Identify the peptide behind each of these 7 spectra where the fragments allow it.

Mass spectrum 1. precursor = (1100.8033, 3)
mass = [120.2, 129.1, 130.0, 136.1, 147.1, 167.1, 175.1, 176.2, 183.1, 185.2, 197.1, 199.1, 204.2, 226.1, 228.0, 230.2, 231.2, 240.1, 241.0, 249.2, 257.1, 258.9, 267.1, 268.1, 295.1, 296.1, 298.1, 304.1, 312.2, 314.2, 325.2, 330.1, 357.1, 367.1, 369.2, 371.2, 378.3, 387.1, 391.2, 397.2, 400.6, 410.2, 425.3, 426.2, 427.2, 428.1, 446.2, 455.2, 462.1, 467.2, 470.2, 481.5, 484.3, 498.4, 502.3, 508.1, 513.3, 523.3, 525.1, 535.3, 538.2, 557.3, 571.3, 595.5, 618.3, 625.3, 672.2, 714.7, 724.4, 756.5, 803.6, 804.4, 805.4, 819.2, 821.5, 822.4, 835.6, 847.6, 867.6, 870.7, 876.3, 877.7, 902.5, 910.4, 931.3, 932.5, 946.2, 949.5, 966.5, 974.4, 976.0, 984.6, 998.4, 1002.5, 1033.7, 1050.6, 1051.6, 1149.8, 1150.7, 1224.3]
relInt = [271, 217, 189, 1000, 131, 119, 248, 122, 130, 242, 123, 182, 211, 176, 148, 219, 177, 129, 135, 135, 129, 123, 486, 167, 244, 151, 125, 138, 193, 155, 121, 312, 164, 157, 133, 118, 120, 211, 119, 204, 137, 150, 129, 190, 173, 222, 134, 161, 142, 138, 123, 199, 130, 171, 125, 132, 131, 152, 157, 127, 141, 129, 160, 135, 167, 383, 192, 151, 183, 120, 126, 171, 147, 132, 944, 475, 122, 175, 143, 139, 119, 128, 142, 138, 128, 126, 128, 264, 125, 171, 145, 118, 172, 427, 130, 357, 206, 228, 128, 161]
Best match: no confident match

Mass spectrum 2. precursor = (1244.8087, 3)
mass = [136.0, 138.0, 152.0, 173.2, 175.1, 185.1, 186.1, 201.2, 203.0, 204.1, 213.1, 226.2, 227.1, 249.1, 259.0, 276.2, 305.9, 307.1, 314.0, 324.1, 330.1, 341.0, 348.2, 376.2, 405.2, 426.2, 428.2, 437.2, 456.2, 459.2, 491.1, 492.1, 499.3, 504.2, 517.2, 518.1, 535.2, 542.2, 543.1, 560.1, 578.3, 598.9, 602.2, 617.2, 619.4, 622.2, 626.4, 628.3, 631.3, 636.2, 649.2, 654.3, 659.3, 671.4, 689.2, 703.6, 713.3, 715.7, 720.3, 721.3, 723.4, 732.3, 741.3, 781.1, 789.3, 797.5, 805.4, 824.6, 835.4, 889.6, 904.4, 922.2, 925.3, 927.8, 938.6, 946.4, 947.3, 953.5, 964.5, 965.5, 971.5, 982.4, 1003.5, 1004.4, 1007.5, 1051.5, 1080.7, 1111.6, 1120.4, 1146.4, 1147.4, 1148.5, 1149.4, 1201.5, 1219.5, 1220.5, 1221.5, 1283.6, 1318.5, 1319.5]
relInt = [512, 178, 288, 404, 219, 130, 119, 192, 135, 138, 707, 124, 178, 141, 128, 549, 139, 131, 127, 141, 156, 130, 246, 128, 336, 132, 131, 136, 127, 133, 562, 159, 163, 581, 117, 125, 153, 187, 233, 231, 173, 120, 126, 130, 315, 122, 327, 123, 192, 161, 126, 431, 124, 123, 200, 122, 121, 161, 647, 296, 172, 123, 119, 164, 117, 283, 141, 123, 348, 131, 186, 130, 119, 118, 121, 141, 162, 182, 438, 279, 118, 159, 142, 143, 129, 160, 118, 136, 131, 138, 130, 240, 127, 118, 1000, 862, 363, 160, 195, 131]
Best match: no peptide assigned

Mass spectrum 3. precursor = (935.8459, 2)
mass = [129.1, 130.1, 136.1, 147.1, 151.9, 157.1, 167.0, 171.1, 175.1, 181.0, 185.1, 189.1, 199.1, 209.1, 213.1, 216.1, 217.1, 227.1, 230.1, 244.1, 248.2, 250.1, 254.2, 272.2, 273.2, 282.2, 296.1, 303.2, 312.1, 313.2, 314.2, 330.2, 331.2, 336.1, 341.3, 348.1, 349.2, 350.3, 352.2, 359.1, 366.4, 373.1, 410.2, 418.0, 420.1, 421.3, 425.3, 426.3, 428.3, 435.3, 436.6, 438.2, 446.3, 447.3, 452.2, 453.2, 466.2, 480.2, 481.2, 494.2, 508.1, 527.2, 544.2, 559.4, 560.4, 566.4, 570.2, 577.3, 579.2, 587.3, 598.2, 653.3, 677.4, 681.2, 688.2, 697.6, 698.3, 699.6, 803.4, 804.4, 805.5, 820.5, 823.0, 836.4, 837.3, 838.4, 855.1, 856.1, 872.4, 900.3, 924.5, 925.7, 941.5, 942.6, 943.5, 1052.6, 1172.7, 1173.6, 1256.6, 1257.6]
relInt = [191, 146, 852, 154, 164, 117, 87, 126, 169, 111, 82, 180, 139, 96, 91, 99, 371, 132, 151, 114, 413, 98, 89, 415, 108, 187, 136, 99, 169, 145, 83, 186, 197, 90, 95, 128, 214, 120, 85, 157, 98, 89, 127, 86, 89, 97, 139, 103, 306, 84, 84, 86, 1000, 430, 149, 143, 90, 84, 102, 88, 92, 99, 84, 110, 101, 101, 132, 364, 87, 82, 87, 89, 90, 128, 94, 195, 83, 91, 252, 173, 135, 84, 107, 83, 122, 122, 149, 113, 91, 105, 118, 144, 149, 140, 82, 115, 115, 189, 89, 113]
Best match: SENSS(+79.97)TQSS(+79.97)PEMPTTK - 0.35; alternatively SENSST(+79.97)QSS(+79.97)PEMPTTK - 0.30; alternatively SENSSTQS(+79.97)S(+79.97)PEMPTTK - 0.15; alternatively SENS(+79.97)STQSS(+79.97)PEMPTTK - 0.10
The doubt is over which residue is modified.
Protein match: Rap1 GTPase-activating protein 1 (Rap1gap, A2ALS5); Organism: Mus musculus
Marked peaks for the first candidate: y4 at 446.3, y2 at 248.2, b2 at 217.1, y5 at 577.3, y4-H2O at 428.3, y7 or b8-H3PO4 at 803.4, y3 at 349.2, b3 at 331.2, y1-H2O at 129.1, a2 at 189.1, y1 at 147.1, y2-H2O at 230.1, b2-H2O at 199.1, a3 at 303.2, y8-H3PO4 at 872.4, b4 at 418.0

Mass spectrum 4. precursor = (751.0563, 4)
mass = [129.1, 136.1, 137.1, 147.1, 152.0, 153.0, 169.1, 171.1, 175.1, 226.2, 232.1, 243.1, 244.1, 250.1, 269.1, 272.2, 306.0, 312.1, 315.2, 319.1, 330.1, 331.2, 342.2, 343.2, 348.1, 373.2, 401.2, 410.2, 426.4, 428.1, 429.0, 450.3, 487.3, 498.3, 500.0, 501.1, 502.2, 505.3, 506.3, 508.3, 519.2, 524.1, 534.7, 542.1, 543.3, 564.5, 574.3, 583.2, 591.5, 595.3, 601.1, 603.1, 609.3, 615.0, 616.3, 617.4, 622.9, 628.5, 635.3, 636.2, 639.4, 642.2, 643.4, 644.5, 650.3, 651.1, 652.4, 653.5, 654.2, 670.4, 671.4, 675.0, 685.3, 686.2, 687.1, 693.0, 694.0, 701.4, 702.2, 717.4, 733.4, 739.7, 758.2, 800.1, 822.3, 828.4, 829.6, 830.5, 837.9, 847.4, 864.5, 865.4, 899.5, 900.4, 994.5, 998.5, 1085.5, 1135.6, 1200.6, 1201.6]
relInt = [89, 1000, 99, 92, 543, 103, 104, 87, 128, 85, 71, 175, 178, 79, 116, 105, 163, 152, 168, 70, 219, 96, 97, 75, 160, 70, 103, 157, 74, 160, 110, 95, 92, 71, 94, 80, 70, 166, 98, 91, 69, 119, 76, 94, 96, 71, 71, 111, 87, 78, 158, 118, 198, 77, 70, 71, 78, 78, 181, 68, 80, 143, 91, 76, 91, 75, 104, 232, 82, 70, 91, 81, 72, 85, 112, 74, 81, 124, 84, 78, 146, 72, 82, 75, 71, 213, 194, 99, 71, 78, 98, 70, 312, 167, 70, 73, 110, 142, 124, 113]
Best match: no confident match

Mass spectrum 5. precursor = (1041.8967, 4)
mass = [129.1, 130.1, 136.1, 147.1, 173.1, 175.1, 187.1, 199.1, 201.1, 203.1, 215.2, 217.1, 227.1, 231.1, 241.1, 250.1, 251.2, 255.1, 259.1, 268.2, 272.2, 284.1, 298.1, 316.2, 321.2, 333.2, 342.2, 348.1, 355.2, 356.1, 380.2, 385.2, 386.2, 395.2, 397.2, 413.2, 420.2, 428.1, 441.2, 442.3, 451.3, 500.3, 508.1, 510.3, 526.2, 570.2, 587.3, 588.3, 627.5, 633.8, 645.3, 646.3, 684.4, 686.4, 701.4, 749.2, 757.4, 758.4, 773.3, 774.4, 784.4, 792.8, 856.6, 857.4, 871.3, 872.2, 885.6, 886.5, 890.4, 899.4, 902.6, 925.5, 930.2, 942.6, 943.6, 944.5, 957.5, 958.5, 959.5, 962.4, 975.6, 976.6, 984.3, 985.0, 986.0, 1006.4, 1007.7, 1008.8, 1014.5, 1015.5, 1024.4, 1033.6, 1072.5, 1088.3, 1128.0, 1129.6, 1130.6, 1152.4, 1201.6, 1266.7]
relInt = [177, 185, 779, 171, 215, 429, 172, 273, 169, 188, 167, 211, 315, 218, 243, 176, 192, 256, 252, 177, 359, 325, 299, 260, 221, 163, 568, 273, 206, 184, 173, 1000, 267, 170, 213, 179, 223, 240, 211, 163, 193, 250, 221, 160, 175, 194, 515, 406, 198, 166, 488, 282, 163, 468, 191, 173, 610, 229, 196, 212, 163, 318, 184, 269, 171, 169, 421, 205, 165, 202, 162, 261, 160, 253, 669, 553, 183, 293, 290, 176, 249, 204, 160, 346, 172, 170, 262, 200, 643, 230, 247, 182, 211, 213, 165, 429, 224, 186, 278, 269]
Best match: none found

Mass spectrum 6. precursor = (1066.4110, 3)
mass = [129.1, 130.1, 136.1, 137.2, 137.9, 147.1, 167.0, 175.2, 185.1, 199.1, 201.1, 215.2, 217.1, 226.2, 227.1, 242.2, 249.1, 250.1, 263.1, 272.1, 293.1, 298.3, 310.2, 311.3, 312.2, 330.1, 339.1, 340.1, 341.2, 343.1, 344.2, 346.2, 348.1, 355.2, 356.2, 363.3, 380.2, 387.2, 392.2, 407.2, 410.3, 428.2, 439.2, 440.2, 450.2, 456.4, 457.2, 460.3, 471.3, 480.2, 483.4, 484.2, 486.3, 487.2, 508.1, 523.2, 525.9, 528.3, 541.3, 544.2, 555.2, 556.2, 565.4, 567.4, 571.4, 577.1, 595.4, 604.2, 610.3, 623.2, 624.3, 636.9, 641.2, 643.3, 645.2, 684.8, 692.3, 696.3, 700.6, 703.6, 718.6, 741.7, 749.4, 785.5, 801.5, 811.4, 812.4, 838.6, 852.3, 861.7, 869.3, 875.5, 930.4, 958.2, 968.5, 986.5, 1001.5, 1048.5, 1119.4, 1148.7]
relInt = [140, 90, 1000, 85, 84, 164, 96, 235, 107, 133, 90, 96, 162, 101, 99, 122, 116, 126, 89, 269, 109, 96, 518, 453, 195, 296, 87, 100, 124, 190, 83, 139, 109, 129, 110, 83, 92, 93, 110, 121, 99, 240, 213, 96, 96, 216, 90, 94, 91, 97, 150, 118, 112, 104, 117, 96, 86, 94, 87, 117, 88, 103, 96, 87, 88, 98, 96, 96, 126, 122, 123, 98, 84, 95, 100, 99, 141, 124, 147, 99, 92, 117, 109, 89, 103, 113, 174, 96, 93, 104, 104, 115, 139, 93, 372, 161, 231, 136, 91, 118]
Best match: TDS(+79.97)THSSNES(+79.97)EYTFSSEFAETEDIAPR - 0.10; alternatively TDS(+79.97)THSSNESEYTFSS(+79.97)EFAETEDIAPR - 0.10; alternatively TDS(+79.97)THSSNESEYTFS(+79.97)SEFAETEDIAPR - 0.05; alternatively TDS(+79.97)THSSNESEYT(+79.97)FSSEFAETEDIAPR - 0.05; alternatively other - 0.70
The doubt is over which residue is modified.
Marked peaks for the first candidate: imm. Y at 136.1, y2 at 272.1, y1 at 175.2, y9 at 1001.5, y4 at 456.4, y3 at 343.1, b2 at 217.1, y8 at 930.4, b6²⁺ at 355.2, y10 at 1148.7, y7 at 801.5, b4-H3PO4 at 387.2, b9-H3PO4²⁺ at 471.3, y4 M+1 at 457.2, y5 at 571.4

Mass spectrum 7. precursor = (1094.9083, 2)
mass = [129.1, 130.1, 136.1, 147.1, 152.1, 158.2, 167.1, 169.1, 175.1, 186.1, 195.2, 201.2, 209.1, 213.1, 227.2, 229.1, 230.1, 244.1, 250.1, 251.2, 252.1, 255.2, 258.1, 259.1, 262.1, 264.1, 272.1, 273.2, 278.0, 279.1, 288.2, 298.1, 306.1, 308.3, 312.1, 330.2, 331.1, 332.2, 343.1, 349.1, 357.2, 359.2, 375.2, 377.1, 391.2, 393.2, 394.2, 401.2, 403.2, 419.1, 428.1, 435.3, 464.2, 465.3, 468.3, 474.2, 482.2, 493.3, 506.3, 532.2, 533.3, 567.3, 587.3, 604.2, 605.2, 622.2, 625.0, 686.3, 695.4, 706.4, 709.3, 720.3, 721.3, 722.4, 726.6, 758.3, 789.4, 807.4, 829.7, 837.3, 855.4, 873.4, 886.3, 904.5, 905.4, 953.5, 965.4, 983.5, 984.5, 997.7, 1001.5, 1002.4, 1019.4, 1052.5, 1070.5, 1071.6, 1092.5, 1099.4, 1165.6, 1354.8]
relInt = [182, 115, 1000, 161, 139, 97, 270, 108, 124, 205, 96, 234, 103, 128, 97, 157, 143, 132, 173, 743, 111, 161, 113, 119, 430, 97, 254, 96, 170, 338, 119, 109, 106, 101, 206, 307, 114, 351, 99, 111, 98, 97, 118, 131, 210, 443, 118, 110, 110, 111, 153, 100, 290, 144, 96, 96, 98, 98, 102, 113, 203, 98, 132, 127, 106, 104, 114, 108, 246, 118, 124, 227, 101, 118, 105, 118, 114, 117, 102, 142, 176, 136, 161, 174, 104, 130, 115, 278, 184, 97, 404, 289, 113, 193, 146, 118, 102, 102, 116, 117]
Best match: DYNASASTIS(+79.97)PPSS(+79.97)MEEDK - 0.70; alternatively DYNASASTIS(+79.97)PPS(+79.97)SMEEDK - 0.15; alternatively DYNASAST(+79.97)ISPPSS(+79.97)MEEDK - 0.10
The doubt is over which residue is modified.
Protein match: Microtubule-associated protein 1B (Map1b, P14873); Organism: Mus musculus
Marked peaks for the first candidate: imm. Y at 136.1, a2 at 251.2, b3 at 393.2, y2 at 262.1, y9-H3PO4 at 1001.5, b2 at 279.1, b4 at 464.2, y8 at 1002.4, y6-H3PO4 at 720.3, y3 at 391.2, b5-H2O at 533.3, y1-H2O at 129.1, y8-H3PO4 at 904.5, y1 at 147.1, y2-H2O at 244.1, b6-H2O at 604.2, b7 at 709.3, b3 M+1 at 394.2, b3-H2O at 375.2, y7-H3PO4 at 807.4, b6 at 622.2, y7 at 905.4, y9 at 1099.4, y6-H3PO4 M+1 at 721.3

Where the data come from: Material from Mus musculus was analysed. Data acquired on Orbitrap Fusion Lumos. Fragments were measured at unit resolution, so match them within 0.5 m/z.